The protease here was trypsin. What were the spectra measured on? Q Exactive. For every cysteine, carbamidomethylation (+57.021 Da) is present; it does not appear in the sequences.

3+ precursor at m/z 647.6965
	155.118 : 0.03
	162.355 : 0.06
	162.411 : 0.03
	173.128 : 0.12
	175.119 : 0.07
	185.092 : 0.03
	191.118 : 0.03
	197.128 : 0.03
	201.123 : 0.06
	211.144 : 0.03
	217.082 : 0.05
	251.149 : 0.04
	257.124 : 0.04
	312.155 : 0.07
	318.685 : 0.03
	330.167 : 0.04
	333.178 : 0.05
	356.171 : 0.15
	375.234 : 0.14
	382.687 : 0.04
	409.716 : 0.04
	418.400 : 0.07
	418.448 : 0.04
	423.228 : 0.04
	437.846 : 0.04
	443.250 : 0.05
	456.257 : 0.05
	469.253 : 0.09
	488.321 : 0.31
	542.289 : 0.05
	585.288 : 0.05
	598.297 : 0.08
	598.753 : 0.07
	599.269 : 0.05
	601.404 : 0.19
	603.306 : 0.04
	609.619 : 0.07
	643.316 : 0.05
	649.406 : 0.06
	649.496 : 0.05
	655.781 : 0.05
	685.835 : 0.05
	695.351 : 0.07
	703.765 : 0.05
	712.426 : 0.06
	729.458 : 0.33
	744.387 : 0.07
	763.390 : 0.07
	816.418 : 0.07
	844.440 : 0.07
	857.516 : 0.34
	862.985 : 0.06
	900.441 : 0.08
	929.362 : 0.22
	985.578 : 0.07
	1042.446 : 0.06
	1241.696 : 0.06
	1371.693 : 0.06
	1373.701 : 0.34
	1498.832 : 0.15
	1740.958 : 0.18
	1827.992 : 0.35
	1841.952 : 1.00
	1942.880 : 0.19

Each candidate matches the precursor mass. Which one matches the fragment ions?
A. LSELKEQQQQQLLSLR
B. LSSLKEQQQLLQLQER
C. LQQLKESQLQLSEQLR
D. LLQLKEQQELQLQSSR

A. Compare the matched b and y ions: 14 for A, 4 for B, 2 for C and 2 for D.

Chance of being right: 99%
Fragment matches:
- 173.13: a2
- 175.12: y1
- 201.12: b2
- 217.08: int SE
- 257.12: int QQ
- 312.16: b3-H2O
- 330.17: b3
- 375.23: y3
- 443.25: b4
- 488.32: y4
- 598.30: b10-NH3^2
- 601.40: y5
- 729.46: y6
- 857.52: y7
- 985.58: y8
- 1241.70: y10
- 1498.83: y12
- 1740.96: y14
- 1827.99: y15